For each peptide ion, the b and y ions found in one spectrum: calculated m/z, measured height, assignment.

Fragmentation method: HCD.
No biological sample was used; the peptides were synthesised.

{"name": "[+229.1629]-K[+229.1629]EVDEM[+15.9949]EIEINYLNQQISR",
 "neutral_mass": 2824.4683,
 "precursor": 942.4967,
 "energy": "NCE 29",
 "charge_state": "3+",
 "m_z": [175.119, 262.151, 294.218, 358.739, 375.235, 408.273, 465.787, 503.294, 530.308, 587.428, 603.826, 631.352, 668.347, 716.471, 724.889, 745.395, 789.410, 845.952, 858.479, 902.974, 930.566, 984.505, 1021.543, 1059.609, 1135.585, 1248.670, 1335.687, 1377.712, 1490.796],
 "I": [14, 16, 5, 16, 9, 9, 100, 9, 44, 5, 16, 16, 70, 5, 28, 47, 67, 14, 47, 16, 21, 7, 42, 9, 86, 49, 14, 51, 14],
 "annotation": ["y1", "y2", "b1^2", "b2^2", "y3", "b3^2", "b4^2", "y4", "b5^2", "b1", "b6^2", "y5", "b7^2", "b2", "b8^2", "y6", "b9^2", "b10^2", "y7", "b11^2", "b4", "b12^2", "y8", "b5", "y9", "y10", "b7", "y11", "y12"]}

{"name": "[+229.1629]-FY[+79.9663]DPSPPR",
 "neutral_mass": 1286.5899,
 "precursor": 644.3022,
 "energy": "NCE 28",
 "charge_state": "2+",
 "m_z": [175.119, 272.172, 369.224, 377.239, 553.309, 620.268, 735.295, 919.380],
 "I": [3, 1, 22, 2, 100, 1, 88, 9],
 "annotation": ["y1", "y2", "y3", "b1", "y5", "b2", "b3", "b5"]}

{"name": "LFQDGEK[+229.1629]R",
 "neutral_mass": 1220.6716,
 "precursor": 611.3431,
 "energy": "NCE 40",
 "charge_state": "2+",
 "m_z": [175.119, 261.160, 359.724, 532.377, 554.801, 718.441, 833.468, 961.526, 1108.595],
 "I": [70, 7, 100, 7, 24, 10, 7, 12, 8],
 "annotation": ["y1", "b2", "y4^2", "y2", "y7^2", "y4", "y5", "y6", "y7"]}

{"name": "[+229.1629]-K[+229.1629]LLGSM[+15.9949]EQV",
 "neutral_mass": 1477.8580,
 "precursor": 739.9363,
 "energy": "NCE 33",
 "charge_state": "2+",
 "m_z": [118.086, 246.145, 375.187, 435.812, 479.328, 522.223, 552.846, 587.428, 617.367, 666.276, 681.397, 700.512, 779.360, 813.596, 870.618, 892.444, 957.650, 1104.685, 1233.728],
 "I": [1, 11, 3, 9, 17, 2, 19, 18, 58, 1, 100, 13, 1, 15, 7, 1, 9, 3, 8],
 "annotation": ["y1", "y2", "y3", "b4^2", "b5^2", "y4", "b6^2", "b1", "b7^2", "y6", "b8^2", "b2", "y7", "b3", "b4", "y8", "b5", "b6", "b7"]}

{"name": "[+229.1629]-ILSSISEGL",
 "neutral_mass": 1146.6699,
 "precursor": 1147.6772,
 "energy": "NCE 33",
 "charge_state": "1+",
 "m_z": [189.123, 343.254, 405.198, 456.338, 543.370, 630.402, 743.486, 805.430, 830.518, 959.561, 1016.583],
 "I": [1, 87, 4, 74, 59, 100, 61, 2, 44, 39, 17],
 "annotation": ["y2", "b1", "y4", "b2", "b3", "b4", "b5", "y8", "b6", "b7", "b8"]}

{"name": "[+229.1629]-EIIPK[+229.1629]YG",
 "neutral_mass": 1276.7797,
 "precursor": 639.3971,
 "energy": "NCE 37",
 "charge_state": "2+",
 "m_z": [359.213, 472.297, 520.349, 585.381, 596.361, 601.881, 682.434, 693.413, 806.497, 919.581],
 "I": [55, 67, 14, 68, 5, 7, 1, 100, 13, 6],
 "annotation": ["b1", "b2", "b5^2", "b3", "y3", "b6^2", "b4", "y4", "y5", "y6"]}

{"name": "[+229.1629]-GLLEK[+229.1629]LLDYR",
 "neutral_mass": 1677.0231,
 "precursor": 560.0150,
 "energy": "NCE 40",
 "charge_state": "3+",
 "m_z": [175.119, 287.192, 338.182, 400.276, 500.334, 513.360, 556.876, 613.418, 642.402, 670.931, 752.463],
 "I": [9, 2, 100, 3, 6, 2, 6, 4, 2, 48, 1],
 "annotation": ["y1", "b1", "y2", "b2", "b5^2", "b3", "b6^2", "b7^2", "b4", "b8^2", "b9^2"]}

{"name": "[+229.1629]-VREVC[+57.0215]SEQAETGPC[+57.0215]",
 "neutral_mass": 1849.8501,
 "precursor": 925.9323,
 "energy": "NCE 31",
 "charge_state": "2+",
 "m_z": [179.048, 276.101, 329.239, 333.123, 434.170, 485.340, 545.282, 563.213, 609.311, 614.382, 634.250, 644.829, 709.351, 713.451, 759.875, 788.385, 836.912, 1089.556, 1217.615, 1288.652, 1417.694, 1518.742, 1575.763],
 "I": [12, 100, 4, 50, 23, 3, 6, 4, 12, 5, 4, 14, 48, 7, 34, 47, 13, 10, 6, 6, 15, 5, 6],
 "annotation": ["y1", "y2", "b1", "y3", "y4", "b2", "b7^2", "y5", "b8^2", "b3", "y6", "b9^2", "b10^2", "b4", "b11^2", "b12^2", "b13^2", "b7", "b8", "b9", "b10", "b11", "b12"]}